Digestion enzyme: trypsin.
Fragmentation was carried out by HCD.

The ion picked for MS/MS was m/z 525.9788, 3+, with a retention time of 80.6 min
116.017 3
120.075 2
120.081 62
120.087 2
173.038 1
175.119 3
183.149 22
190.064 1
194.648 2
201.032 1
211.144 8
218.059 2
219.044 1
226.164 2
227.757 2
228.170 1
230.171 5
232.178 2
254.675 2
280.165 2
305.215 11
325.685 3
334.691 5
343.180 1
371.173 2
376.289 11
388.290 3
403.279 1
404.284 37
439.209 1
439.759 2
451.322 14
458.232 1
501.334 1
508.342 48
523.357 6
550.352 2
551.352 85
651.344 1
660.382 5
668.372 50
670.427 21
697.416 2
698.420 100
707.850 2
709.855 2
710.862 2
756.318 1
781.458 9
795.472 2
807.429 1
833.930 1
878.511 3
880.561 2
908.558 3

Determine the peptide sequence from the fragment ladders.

From precursor m/z 525.9788 and charge 3+, the neutral mass comes to 1574.915 Da.

Stepping through the y ions from the C-terminus, beginning from water plus a proton (19.018):
y1 451.322: +432.304 = K(+304.21)
y2 508.342: +57.020 = G
y3 668.372: +160.030 = C(+57.02)
y4 781.458: +113.086 = L/I
y5 878.511: +97.053 = P
Last y -> MH+ (whole peptide): 697.41 = unidentified residues

We read the b series from the N-terminus, starting from a proton (1.007):
b1 404.284: +403.277 = V with the terminal +304.21
b2 551.352: +147.068 = F
b3 698.420: +147.068 = F
b4 795.472: +97.052 = P
b5 908.558: +113.086 = L/I
From the last b ion to the whole peptide (MH+ - H2O): 649.35 = unidentified residues

Match = (tmtpro)-VFFPLC(cam)GK(tmtpro), mass (calc.) = 1574.914 Da. These steps cannot tell L from I.

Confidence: firm
Labelled peaks: 120.081 = imm. F; 183.149 = internal PL-28; 190.064 = internal C(cam)G-28; 211.144 = internal PL; 218.059 = internal C(cam)G; 226.164 = y1^2; 254.675 = y2^2; 305.215 = intact tag; 334.691 = y3^2; 371.173 = internal PLC(cam); 376.289 = a1; 404.284 = b1; 439.759 = y5^2; 451.322 = y1; 508.342 = y2; 523.357 = a2; 551.352 = b2; 651.344 = y3-17; 668.372 = y3; 670.427 = a3; 698.420 = b3; 781.458 = y4; 795.472 = b4; 878.511 = y5; 880.561 = a5; 908.558 = b5